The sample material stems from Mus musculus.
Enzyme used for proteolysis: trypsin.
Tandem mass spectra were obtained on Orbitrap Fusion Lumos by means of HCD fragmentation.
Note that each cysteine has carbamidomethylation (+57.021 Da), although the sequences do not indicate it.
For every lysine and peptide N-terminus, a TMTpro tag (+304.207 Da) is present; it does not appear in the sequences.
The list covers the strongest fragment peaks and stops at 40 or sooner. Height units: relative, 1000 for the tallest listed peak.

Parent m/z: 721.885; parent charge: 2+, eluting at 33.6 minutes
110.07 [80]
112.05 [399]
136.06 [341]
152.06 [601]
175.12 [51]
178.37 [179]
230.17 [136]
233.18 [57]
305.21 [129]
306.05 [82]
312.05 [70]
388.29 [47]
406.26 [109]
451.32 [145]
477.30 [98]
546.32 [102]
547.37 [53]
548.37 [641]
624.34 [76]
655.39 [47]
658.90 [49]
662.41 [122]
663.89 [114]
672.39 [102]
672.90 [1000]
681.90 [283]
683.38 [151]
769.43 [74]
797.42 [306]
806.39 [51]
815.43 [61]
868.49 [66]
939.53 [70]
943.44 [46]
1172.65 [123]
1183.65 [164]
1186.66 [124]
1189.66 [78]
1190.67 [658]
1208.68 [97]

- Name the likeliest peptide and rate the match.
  {"TAS(+79.97)HNPK": "99%"}

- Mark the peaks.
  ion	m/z
p-H3PO4++	672.90
y2	548.37
b5-H3PO4	797.42
b4-H3PO4	683.38
y1	451.32
cleaved tag	305.21
y3	662.41
b1	406.26
b3-H3PO4	546.32
b2	477.30
immonium H	110.07
y6-H3PO4	939.53
y5-H3PO4	868.49